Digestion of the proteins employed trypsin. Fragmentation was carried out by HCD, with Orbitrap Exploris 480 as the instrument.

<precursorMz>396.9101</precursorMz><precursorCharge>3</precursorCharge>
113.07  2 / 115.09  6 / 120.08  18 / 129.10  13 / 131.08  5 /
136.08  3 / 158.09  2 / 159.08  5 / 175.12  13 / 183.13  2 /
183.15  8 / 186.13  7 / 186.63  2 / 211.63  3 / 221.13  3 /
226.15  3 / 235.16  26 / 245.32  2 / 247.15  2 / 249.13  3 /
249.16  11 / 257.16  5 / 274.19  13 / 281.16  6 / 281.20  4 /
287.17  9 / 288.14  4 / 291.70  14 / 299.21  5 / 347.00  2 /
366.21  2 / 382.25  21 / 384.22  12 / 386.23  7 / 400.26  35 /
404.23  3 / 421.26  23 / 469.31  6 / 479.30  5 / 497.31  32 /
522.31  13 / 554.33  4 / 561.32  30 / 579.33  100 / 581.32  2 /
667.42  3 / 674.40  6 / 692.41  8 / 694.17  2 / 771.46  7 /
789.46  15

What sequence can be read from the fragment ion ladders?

With a charge of 3+, the precursor at m/z 396.9101 amounts to 1187.708 Da as a neutral molecule.

Stepping through the y ions from the C-terminus, beginning from water plus a proton (19.018):
y1 175.12: +156.10 = R
y2 274.19: +99.07 = V
y3 421.26: +147.07 = F
y4 522.31: +101.05 = T
y5 579.33: +57.02 = G
y6 692.41: +113.08 = L/I
y7 789.46: +97.05 = P
From the last y ion up to MH+: 399.26 = a gap that this step does not resolve

Reading from the N-terminal end, the b series starts at a proton (1.007):
b2 159.08: +158.07 = maybe A + S, or G + T; order not shown
b3 287.17: +128.09 = K
b4 400.26: +113.09 = L/I
b5 497.31: +97.05 = P
b7 667.42: +170.11 = maybe A + V, or G + L/I; order not shown

Combined: [158.07 Da]KLPLGTFVR. These steps give only the mass of each gap. Leu and Ile weigh the same, so both are written L.

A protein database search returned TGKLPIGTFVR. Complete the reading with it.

Gap 158.07 -> TG (158.069)
Calculated mass 1187.703 Da; observed 1187.708 Da.

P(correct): 99%
Interpreted peaks: immonium F (120.08); a2 (131.08); y1-NH3 (158.09); b2 (159.08); y1 (175.12); int(GK) (186.13); int(FV) (247.15); b5²⁺ (249.16); y2-NH3 (257.16); y2 (274.19); y5-H2O²⁺ (281.16); b3 (287.17); int(GKL) (299.21); b4-H2O (382.25); y7-H2O²⁺ (386.23); b4 (400.26); y3-NH3 (404.23); y3 (421.26); a5 (469.31); b5-H2O (479.30); b5 (497.31); y4 (522.31); y5-H2O (561.32); y5 (579.33); b7 (667.42); y6-H2O (674.40); y6 (692.41); y7-H2O (771.46); y7 (789.46)